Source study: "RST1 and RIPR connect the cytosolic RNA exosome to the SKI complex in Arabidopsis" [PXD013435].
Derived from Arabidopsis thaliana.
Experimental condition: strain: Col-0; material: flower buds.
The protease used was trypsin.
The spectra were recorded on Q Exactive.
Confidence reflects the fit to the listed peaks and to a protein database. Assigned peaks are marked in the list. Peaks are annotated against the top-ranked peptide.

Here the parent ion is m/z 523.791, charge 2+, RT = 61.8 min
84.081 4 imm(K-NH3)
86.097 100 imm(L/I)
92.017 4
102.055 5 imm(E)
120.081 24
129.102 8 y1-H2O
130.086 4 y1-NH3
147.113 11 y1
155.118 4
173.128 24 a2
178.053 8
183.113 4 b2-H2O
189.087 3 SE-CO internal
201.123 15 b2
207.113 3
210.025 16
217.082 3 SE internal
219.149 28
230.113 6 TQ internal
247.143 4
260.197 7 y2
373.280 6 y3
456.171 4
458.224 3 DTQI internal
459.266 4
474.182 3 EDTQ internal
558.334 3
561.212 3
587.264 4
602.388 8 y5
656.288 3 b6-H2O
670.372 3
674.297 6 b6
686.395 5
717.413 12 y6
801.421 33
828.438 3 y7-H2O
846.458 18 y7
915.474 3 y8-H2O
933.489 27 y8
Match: LSEDTQIIK
ID confidence: 99%
Mods: none
Bond coverage: 7 of 8
Order not fixed by the main ion series: T5-Q6